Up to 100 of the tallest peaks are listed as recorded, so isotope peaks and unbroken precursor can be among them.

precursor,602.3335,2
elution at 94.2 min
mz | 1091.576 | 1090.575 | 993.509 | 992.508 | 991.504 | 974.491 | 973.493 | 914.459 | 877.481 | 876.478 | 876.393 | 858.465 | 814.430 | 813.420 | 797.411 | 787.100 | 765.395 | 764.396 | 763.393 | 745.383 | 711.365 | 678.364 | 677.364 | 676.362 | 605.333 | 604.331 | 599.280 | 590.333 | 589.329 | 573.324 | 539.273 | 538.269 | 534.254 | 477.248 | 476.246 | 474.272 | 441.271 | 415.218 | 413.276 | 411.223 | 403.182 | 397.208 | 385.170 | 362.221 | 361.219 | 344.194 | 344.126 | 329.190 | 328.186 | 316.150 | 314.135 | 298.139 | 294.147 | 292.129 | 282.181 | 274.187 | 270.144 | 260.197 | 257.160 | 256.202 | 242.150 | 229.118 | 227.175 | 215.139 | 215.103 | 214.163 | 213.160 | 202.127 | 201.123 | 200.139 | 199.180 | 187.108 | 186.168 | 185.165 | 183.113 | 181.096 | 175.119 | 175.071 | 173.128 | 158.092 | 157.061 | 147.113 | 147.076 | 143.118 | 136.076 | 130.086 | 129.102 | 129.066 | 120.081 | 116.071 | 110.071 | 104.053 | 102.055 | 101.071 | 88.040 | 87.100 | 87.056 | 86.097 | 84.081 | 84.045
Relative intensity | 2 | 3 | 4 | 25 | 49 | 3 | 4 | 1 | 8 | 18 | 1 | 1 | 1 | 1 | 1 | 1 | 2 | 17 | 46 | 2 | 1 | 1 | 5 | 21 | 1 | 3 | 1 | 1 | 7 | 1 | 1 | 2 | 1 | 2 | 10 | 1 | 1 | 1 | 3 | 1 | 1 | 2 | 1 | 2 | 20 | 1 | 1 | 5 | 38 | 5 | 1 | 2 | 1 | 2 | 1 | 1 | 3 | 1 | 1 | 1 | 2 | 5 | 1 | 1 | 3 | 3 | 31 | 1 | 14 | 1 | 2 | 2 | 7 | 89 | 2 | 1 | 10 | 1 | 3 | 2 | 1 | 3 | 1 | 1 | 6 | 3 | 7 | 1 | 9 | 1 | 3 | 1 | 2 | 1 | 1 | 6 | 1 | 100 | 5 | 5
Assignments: 175.119: y_1 +R, 274.187: y_2 +V, 361.219: y_3 +S, 476.246: y_4 +D, 589.329: y_5 +L, 676.362: y_6 +S, 763.393: y_7 +S, 876.478: y_8 +L, 991.504: y_9 +D, 1090.575: y_10 +V, 213.160: b_2 +LV, 328.186: b_3 +D, 441.271: b_4 +L, 158.092: y_1-NH3, 257.160: y_2-NH3, 344.194: y_3-NH3, 745.383: y_7-H2O, 858.465: y_8-H2O, 973.493: y_9-H2O, 185.165: a_2, 413.276: a_4, 147.076: internal SS-CO, 157.061: internal SS-H2O, 173.128: internal LS-CO, 175.071: internal SS, 183.113: internal LS-H2O, 187.108: internal SV, 201.123: internal LS, 215.103: internal VD, 229.118: internal DL, 298.139: internal DLS-H2O, 316.150: internal DLS, 403.182: internal DLSS, 415.218: internal VDLS, 86.097: imm L/I, 88.040: imm D, 87.100: imm L/I isotope, 186.168: a_2 isotope, 202.127: internal LS isotope, 214.163: b_2 isotope, 329.190: b_3 isotope, 362.221: y_3 isotope, 477.248: y_4 isotope, 590.333: y_5 isotope, 677.364: y_6 isotope, 678.364: y_6 2nd isotope, 764.396: y_7 isotope, 765.395: y_7 2nd isotope, 877.481: y_8 isotope, 974.491: y_9-H2O isotope, 992.508: y_9 isotope, 993.509: y_9 2nd isotope, 1091.576: y_10 isotope
Matches: {"LVDLSSLDSVR": "99%"}
PTMs: none | Mass error: +1.5 ppm | Intensity explained: 86% | Cleavages seen: 10 of 10 | Stretches of unproven order: none

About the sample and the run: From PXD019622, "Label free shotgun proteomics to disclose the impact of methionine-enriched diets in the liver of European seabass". The biological source of the sample is Dicentrarchus labrax. European seabass juveniles were fed plant-based diets with four dietary methionine levels (0.77%, 1%, 1.36% and 1.66% w/w; 1% is the reference diet) for 85 days in triplicate tanks. Liver proteomes of three fish per tank (nine per diet) were compared by label-free shotgun proteomics to assess the hepatic response to methionine supplementation. Conditions of this sample: material: liver; time: 85 days of feeding. Proteins were cut into peptides with trypsin. The instrument was Q Exactive.